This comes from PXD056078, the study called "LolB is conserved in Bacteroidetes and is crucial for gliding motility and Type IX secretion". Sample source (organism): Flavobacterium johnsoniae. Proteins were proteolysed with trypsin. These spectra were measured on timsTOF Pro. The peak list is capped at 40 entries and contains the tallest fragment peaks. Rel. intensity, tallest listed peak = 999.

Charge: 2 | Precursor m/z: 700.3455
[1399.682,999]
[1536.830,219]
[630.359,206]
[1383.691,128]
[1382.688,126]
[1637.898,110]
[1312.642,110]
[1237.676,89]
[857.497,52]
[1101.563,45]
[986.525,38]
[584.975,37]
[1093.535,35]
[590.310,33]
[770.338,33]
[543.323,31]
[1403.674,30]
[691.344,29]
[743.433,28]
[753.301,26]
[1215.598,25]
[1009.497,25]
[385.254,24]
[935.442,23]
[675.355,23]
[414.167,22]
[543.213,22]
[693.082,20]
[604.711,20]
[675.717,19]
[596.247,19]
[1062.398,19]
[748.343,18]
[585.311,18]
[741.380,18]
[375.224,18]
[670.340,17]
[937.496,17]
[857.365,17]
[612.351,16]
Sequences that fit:
- SPNDENISASPLR, probability 99%
Elemental formula: C57H94N18O23
Calculated monoisotopic mass: 1398.6739 Da
Precursor error: +1.8 ppm
Share of listed intensity explained: 61%
Backbone bonds with an ion: 9 of 12
Protein: DUF4350 domain-containing protein (SAMN05444388_10632, A0A1M5PTY6)
Residues: 249-261
Species: Flavobacterium johnsoniae
Order not fixed by the main ion series: A9-S10, P11-R13
Annotation:
[1399.682,999] precursor
[1536.830,219] unassigned
[630.359,206] y6
[1383.691,128] unassigned
[1382.688,126] unassigned
[1637.898,110] unassigned
[1312.642,110] y12
[1237.676,89] unassigned
[857.497,52] y8
[1101.563,45] y10
[986.525,38] y9
[584.975,37] unassigned
[1093.535,35] unassigned
[590.310,33] unassigned
[770.338,33] b7
[543.323,31] y5
[1403.674,30] unassigned
[691.344,29] precursor-H2O^2+
[743.433,28] y7
[753.301,26] b7-NH3
[1215.598,25] y11
[1009.497,25] unassigned
[385.254,24] y3
[935.442,23] unassigned
[675.355,23] unassigned
[414.167,22] b4
[543.213,22] b5
[693.082,20] unassigned
[604.711,20] unassigned
[675.717,19] unassigned
[596.247,19] unassigned
[1062.398,19] unassigned
[748.343,18] unassigned
[585.311,18] unassigned
[741.380,18] unassigned
[375.224,18] unassigned
[670.340,17] unassigned
[937.496,17] unassigned
[857.365,17] b8
[612.351,16] y6-H2O